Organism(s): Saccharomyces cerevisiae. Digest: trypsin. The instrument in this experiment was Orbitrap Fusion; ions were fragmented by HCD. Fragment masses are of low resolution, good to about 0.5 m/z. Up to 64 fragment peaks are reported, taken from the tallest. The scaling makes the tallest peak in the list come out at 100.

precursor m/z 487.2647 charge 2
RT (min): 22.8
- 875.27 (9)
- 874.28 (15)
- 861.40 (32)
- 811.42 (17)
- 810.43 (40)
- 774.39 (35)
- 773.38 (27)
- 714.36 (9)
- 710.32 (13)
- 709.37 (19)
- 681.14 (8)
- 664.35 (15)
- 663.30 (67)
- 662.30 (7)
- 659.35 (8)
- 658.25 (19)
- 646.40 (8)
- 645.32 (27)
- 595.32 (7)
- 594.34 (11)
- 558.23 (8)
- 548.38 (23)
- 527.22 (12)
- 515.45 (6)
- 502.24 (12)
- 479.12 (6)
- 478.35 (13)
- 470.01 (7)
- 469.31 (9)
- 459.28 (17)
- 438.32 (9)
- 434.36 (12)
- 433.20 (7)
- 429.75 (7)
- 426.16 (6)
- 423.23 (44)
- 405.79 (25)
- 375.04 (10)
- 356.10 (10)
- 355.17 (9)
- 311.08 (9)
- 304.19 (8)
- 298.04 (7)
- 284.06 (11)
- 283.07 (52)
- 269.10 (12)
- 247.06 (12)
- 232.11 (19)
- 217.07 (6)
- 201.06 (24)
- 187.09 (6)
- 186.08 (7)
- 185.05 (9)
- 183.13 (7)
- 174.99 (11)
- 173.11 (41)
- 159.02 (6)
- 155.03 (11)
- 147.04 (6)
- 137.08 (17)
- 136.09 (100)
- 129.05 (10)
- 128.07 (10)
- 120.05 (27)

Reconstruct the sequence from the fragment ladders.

In neutral form, the 2+ precursor at m/z 487.2647 has a mass of 972.515 Da.

y series, read from the C-terminus, starting from water plus a proton (19.018):
y ion 155.03: +136.01 = a gap of unknown composition
y ion 434.36: +279.33 = a gap of unknown composition
y ion 548.38: +114.02 = N
y ion 663.30: +114.92 = D
y ion 810.43: +147.13 = F
Subtracting the last y ion from MH+: 163.09 = Y

In the b series, reading runs from the N-terminus and begins at a proton (1.007):
b2 311.08: +310.07 = a gap, perhaps F + Y, or M(+15.99) + Y
b3 426.16: +115.08 = D

Sequence with mass gaps: YFDN[279.33 Da][136.01 Da].

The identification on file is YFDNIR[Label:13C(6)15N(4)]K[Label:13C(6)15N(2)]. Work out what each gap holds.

The gap of 279.33 is IR[Label:13C(6)15N(4)], calculated 279.193.
The gap of 136.01 is K[Label:13C(6)15N(2)], calculated 136.109.
The peptide's calculated mass is 972.515 Da.

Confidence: 0.99
Explained peaks:
mz,ion
663.30,y5
283.07,a2
810.43,y6
645.32,y5-H2O
120.05,Imm-F
405.79,y6++
548.38,y4
811.42,y6 13C
664.35,y5 13C
478.35,precursor-H2O++
434.36,y3
155.03,y1
311.08,b2
646.40,y5-H2O 13C
304.19,y2-NH3
426.16,b3